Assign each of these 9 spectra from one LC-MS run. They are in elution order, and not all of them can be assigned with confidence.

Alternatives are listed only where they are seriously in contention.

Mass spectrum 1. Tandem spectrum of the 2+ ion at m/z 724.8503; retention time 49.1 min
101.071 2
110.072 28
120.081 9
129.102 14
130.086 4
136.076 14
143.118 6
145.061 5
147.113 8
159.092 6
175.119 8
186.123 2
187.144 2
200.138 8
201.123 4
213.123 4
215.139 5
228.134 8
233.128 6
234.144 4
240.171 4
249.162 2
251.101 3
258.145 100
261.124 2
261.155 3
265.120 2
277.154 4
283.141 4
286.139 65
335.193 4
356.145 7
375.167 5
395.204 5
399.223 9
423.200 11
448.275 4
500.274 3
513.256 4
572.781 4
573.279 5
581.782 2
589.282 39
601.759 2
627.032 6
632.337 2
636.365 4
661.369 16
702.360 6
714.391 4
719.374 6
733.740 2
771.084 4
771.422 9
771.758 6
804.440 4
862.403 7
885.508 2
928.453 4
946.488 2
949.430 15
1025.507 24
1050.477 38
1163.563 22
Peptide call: [Carbamidomethyl]-DLITSC[Carbamidomethyl]LPEESK - fair; D[Carbamidomethyl]LITSC[Carbamidomethyl]LPEESK - speculative
The site of the modification is ambiguous.
Interpreted peaks for the leading candidate: {"y1-H2O": 129.102, "y1-NH3": 130.086, "a1": 145.061, "y1": 147.113, "internal IT-CO": 187.144, "internal IT": 215.139, "y2": 234.144, "a2": 258.145, "b2": 286.139, "internal PEE": 356.145, "b3": 399.223, "b4": 500.274, "y10-H2O^2": 573.279, "y5": 589.282, "y7": 862.403, "y8": 949.430, "y9": 1050.477, "y10": 1163.563}

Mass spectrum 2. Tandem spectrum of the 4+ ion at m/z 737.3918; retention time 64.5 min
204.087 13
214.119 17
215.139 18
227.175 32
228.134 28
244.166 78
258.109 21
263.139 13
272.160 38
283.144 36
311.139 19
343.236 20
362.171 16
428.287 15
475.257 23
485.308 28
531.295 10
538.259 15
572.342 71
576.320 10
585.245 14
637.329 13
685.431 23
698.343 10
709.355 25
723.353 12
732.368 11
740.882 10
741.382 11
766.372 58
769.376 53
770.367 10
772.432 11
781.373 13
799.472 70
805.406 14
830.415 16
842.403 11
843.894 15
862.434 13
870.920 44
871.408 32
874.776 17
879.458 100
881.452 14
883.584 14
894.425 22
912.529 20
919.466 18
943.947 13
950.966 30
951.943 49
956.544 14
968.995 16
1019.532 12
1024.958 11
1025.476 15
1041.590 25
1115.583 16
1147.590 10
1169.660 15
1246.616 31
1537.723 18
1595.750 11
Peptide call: GITHEVELPTEEQLTVQEINLSGPALK at M+1 - good
Monoisotopic mass: 2944.5393 Da
Matched intensity: 40%
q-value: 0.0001
Interpreted peaks: {"a3": 244.166, "b3": 272.160, "y4": 428.287, "y5": 485.308, "b5": 538.259, "y6": 572.342, "y11-H2O^2": 576.320, "b6": 637.329, "y7": 685.431, "b13-H2O^2": 723.353, "b13^2": 732.368, "b7": 766.372, "y8": 799.472, "b15-H2O^2": 830.415, "b8": 879.458, "y10": 1041.590, "y11": 1169.660}

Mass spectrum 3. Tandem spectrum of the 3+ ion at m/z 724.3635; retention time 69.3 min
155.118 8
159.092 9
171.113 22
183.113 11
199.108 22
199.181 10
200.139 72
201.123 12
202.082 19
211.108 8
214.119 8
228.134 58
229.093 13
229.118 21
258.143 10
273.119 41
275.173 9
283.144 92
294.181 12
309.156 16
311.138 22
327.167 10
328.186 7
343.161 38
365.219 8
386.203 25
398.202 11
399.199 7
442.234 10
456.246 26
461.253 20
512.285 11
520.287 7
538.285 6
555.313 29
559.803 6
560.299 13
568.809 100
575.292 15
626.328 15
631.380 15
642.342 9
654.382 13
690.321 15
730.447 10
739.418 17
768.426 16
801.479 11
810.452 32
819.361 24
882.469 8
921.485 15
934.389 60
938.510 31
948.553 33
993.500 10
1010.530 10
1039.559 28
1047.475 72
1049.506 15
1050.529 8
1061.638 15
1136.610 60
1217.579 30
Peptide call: NLDIVVNNAGILDEDNWQK at M+1 - firm
Monoisotopic mass: 2169.0702 Da
Matched intensity: 40%
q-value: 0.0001
Interpreted peaks: {"imm(W)": 159.092, "a2": 200.139, "b2-NH3": 211.108, "b2": 228.134, "y2-NH3": 258.143, "y2": 275.173, "internal DIV": 328.186, "b3": 343.161, "internal VNNA": 399.199, "b4": 456.246, "y3": 461.253, "b5-NH3": 538.285, "b5": 555.313, "y4": 575.292, "b6": 654.382, "y5": 690.321, "b7": 768.426, "y6": 819.361, "b8": 882.469, "y7": 934.389, "b10-NH3": 993.500, "b10": 1010.530, "y8": 1047.475, "y10": 1217.579}

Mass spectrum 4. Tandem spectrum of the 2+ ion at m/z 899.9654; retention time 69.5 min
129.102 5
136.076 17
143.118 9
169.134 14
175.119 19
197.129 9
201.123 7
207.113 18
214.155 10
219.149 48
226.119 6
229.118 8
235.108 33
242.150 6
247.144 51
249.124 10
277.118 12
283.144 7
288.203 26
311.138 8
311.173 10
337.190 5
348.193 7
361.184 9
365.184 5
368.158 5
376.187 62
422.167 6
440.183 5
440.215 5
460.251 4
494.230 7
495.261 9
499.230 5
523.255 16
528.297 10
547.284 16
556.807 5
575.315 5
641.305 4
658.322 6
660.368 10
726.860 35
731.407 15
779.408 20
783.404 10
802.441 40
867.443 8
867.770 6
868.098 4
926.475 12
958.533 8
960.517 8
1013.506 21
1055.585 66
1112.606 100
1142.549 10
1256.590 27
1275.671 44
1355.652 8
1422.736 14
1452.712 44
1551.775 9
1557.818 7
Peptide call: FVEFYGPGVAALSVADR at M+1 - firm
Monoisotopic mass: 1796.9097 Da
Matched intensity: 62%
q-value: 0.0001
Interpreted peaks: {"imm(Y)": 136.076, "y1": 175.119, "internal LS": 201.123, "a2": 219.149, "internal VE": 229.118, "internal VAA": 242.150, "b2": 247.144, "internal EF-CO": 249.124, "internal EF": 277.118, "internal FY-CO": 283.144, "internal FY": 311.138, "internal GPGV": 311.173, "a3": 348.193, "y3": 361.184, "internal FYG": 368.158, "b3": 376.187, "internal EFY": 440.183, "y4": 460.251, "a4": 495.261, "b4": 523.255, "y11^2": 528.297, "y5": 547.284, "y12^2": 556.807, "y6": 660.368, "y7": 731.407, "y8": 802.441, "y10": 958.533, "y11": 1055.585, "y12": 1112.606, "y13": 1275.671, "y14": 1422.736, "y15": 1551.775}

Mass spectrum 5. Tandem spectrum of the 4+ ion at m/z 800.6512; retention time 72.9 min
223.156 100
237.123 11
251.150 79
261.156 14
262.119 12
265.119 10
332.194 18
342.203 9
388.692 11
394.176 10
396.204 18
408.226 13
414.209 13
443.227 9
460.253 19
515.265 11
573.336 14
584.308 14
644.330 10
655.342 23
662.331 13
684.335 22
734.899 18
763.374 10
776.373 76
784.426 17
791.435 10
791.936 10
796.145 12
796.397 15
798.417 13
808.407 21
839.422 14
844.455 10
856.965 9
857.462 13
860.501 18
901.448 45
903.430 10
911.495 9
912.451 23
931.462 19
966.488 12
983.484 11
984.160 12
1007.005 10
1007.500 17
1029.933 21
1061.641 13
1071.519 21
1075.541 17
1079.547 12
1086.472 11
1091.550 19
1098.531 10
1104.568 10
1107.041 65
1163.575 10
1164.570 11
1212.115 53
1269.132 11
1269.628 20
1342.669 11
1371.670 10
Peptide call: HIYTFNPIAEFIRPEYTGHLDFEFNK at M+1 - firm
Monoisotopic mass: 3197.5611 Da
Matched intensity: 61%
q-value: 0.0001
Interpreted peaks: {"a2": 223.156, "internal YT-CO": 237.123, "b2": 251.150, "y2": 261.156, "internal FN": 262.119, "internal YT": 265.119, "b6^2": 388.692, "b3-H2O": 396.204, "y3": 408.226, "b3": 414.209, "b4": 515.265, "b5-H2O": 644.330, "b5": 662.331, "y5": 684.335, "b6": 776.373, "parent-NH3^4": 796.145, "parent-NH3^4 iso1": 796.397, "y20^3": 808.407, "y7": 912.451, "y24^3": 983.484, "y16^2": 1007.005, "y16^2 iso1": 1007.500, "y17^2": 1071.519, "b18^2": 1075.541, "y18-NH3^2": 1098.531, "y18^2": 1107.041, "y19^2": 1163.575, "y20^2": 1212.115, "y21^2": 1269.132, "y21^2 iso1": 1269.628, "y22^2": 1342.669}

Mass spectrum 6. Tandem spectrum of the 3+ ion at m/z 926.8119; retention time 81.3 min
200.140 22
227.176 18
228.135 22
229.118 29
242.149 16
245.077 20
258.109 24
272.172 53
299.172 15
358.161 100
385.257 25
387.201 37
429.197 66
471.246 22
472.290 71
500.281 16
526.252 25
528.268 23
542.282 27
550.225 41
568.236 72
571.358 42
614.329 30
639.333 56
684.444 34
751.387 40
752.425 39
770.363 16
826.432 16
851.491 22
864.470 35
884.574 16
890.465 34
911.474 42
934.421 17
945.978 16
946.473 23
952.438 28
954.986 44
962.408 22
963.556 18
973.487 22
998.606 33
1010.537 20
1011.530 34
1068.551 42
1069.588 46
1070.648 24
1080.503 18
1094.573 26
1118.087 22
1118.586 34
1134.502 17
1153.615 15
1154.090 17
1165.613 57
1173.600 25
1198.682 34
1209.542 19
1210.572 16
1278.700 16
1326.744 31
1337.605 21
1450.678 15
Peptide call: IDELAVNIEGAGTNTIAMVLHNLPDR at M+2 - fair; IDELAVN[Deamidated]IEGAGTNTIAMVLHNLPDR at M+1 - speculative
Deamidation and a 13C precursor both add about 1 Da.
Interpreted peaks for the leading candidate: {"b2": 229.118, "internal EGA": 258.109, "b3": 358.161, "y3": 387.201, "internal DELA": 429.197, "b4": 471.246, "y4": 500.281, "b5": 542.282, "y5": 614.329, "y6": 751.387, "y15^2": 826.432, "y7": 864.470, "y17^2": 890.465, "y18-H2O^2": 945.978, "y18-NH3^2": 946.473, "y18^2": 954.986, "y19^2": 1011.530, "y20^2": 1068.551, "y9": 1094.573, "y21^2": 1118.087, "y21^2 iso1": 1118.586, "y22^2": 1153.615, "y10": 1165.613, "y11": 1278.700}

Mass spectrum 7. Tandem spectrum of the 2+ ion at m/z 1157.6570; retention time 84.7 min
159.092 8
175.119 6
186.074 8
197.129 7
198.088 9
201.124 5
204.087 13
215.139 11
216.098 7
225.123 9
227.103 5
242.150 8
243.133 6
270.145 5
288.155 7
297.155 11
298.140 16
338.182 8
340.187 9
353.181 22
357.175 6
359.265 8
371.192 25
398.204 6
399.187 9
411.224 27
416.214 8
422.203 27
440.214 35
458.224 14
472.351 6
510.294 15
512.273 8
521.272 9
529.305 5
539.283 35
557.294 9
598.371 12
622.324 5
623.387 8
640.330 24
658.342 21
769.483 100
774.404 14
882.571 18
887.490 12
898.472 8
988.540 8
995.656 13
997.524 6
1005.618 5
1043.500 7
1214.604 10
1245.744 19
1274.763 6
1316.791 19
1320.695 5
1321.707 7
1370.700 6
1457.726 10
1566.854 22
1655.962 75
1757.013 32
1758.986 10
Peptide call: EIQSVTPELASYLIPAEIVIK at M+1 - firm
Monoisotopic mass: 2312.2879 Da
Matched intensity: 69%
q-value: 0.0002
Interpreted peaks: {"internal QS-H2O": 198.088, "internal VT": 201.124, "a2": 215.139, "internal QS": 216.098, "b2-H2O": 225.123, "internal PE": 227.103, "internal IQ": 242.150, "b2": 243.133, "internal SVT-H2O": 270.145, "internal SVT": 288.155, "internal PAE": 298.140, "internal PEL": 340.187, "b3-H2O": 353.181, "y3": 359.265, "b3": 371.192, "internal PELA": 411.224, "internal QSVT": 416.214, "b4-H2O": 440.214, "b4": 458.224, "y4": 472.351, "internal PAEIV": 510.294, "b5-H2O": 539.283, "b5": 557.294, "y11^2": 623.387, "b6-H2O": 640.330, "b6": 658.342, "y7": 769.483, "y8": 882.571, "y9": 995.656, "b9": 997.524, "y11": 1245.744, "y12": 1316.791, "y15": 1655.962, "y16": 1757.013}

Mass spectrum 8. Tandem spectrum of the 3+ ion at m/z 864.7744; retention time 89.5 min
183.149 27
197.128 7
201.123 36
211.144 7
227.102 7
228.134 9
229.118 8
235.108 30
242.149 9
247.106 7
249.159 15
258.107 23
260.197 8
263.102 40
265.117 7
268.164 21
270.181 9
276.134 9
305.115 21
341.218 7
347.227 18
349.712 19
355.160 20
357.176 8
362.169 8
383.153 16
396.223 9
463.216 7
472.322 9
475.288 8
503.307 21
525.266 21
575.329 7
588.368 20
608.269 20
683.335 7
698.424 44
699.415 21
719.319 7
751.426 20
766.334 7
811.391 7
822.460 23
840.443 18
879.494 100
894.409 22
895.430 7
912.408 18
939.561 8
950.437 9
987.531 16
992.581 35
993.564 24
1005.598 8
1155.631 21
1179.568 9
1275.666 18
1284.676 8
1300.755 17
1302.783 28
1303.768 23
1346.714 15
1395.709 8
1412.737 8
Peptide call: N[Deamidated]FVTYGTQPAVQEYLGAYLQSLK at M+1 - good
Monoisotopic mass: 2590.2955 Da
Matched intensity: 56%
Interpreted peaks: {"internal VT": 201.123, "internal VQ": 228.134, "a2": 235.108, "internal LQ": 242.149, "internal TY-H2O": 247.106, "internal QE": 258.107, "y2": 260.197, "b2": 263.102, "internal TY": 265.117, "internal PAV": 268.164, "y3": 347.227, "internal VQE": 357.176, "b3": 362.169, "internal QPAV": 396.223, "b4": 463.216, "y4": 475.288, "internal PAVQE": 525.266, "y5": 588.368, "b5-H2O": 608.269, "y6": 751.426, "b7-H2O": 766.334, "y7": 822.460, "y15^2": 840.443, "y8": 879.494, "b8-H2O": 894.409, "b8": 912.408, "y9": 992.581, "y10": 1155.631, "b11": 1179.568, "y11": 1284.676, "y12-NH3": 1395.709, "y12": 1412.737}

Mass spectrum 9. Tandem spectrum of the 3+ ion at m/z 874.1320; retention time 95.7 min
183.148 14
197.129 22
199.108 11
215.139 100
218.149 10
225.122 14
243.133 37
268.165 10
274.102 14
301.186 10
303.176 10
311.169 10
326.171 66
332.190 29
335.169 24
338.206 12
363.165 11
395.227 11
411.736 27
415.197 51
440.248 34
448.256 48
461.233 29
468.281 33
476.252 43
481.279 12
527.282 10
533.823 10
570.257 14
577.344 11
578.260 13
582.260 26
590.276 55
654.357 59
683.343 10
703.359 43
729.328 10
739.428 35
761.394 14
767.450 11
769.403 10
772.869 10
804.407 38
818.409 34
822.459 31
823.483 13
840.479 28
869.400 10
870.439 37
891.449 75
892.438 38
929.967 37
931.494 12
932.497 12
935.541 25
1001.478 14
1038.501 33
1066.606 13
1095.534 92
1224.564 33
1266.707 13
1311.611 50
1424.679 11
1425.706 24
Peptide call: EIPTLQSLVTLLSEGFSTLEENAK at M+1 - firm
Monoisotopic mass: 2618.3691 Da
Matched intensity: 42%
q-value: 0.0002
Interpreted peaks: {"a2": 215.139, "y2": 218.149, "b2-H2O": 225.122, "b2": 243.133, "internal SEG": 274.102, "y3": 332.190, "internal PTLQ": 440.248, "y4": 461.233, "internal PTLQS": 527.282, "y5": 590.276, "y6": 703.359, "b7": 769.403, "y7": 804.407, "y8": 891.449, "y9": 1038.501, "y10": 1095.534, "y11": 1224.564, "y12": 1311.611, "y13": 1424.679}

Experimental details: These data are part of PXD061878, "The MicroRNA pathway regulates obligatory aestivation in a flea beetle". Sample source (organism): Psylliodes chrysocephalus. Conditions of this sample: material: whole body, adult females (pool of 4). The peptides come from proteins digested with trypsin. Note that the data were acquired on Q Exactive with HCD fragmentation.